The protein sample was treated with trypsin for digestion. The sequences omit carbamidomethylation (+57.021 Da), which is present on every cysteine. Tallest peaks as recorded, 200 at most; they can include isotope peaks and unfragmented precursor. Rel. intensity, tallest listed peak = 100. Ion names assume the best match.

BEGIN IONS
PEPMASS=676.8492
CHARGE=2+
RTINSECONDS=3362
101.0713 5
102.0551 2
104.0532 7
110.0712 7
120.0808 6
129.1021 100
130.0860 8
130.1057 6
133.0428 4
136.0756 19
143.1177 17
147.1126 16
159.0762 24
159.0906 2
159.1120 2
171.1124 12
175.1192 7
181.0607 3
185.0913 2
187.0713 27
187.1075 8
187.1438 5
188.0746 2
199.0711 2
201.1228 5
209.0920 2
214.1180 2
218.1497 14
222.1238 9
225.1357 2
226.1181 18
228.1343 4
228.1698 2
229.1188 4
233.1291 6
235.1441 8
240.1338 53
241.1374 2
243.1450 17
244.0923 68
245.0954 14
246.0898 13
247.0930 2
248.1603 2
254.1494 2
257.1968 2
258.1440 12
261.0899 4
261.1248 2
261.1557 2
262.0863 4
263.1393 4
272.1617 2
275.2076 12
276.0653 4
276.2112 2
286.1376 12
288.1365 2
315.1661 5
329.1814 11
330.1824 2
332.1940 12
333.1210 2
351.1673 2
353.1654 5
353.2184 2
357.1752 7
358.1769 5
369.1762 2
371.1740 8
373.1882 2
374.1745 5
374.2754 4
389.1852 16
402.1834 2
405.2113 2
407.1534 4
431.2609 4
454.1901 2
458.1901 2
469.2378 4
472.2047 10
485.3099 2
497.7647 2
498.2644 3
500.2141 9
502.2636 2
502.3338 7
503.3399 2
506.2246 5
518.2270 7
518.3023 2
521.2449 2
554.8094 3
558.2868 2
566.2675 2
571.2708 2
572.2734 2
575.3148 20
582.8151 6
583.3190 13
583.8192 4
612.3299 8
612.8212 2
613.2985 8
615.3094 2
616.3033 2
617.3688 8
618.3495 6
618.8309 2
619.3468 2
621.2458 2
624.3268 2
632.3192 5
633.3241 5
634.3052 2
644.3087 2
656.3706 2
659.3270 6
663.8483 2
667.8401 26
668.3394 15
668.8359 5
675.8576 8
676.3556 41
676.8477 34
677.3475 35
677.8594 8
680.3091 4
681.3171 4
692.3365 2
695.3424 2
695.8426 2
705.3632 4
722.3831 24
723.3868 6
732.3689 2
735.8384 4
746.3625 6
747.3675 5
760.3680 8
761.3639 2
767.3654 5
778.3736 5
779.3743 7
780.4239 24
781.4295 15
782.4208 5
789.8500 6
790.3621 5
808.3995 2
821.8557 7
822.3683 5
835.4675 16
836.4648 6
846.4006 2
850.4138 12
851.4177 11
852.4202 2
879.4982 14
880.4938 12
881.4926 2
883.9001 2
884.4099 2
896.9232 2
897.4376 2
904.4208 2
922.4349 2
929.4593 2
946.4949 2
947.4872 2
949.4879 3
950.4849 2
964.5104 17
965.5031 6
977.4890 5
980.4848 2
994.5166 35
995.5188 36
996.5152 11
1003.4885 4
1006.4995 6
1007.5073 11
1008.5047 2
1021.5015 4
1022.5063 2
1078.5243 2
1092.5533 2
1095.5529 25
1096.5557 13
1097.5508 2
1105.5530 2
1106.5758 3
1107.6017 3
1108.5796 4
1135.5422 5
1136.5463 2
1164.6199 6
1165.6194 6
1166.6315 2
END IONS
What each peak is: 240.13 b2-18, 677.35 precursor(2+) 13C, 676.85 precursor(2+), 667.84 precursor-18(2+), 1095.55 y10, 722.38 y7, 575.31 y6, 964.51 y9, 389.19 b3, 835.47 y8, 668.34 precursor-18(2+) 13C, 218.15 y2, 1096.56 y10 13C, 258.14 b2, 332.19 y3, 500.21 b4-18, 371.17 b3-18, 613.30 b5-18, 612.33 y11(2+), 760.37 b6-18, 518.23 b4, 104.05 Imm-M, 723.39 y7 13C, 120.08 Imm-F, 836.46 y8 13C, 374.17 int(MEL), 315.17 y3-17, 201.12 y2-17, 632.32 b11(2+), 668.84 precursor-18(2+) 13C2, 1135.54 b10, 778.37 b6, 431.26 y4, 1003.49 b9-18, 1021.50 b9, 705.36 y7-17, 558.29 y6-17, 1097.55 y10 13C2, 241.14 b2-18 13C, 1078.52 y10-17, 947.49 y9-17, 1022.51 b9 13C, 904.42 b8-18, 102.06 a1, 405.21 int(LFGS), 922.43 b8, 1136.55 b10 13C, 946.49 y9-18, 521.24 int(MELF)
First choice: EKMELFGSVNKA, probability 99%
Modified residues: none; Mass error: +2.4 ppm; Explained intensity: 31%; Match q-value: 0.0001; Observed mass: 1351.684 Da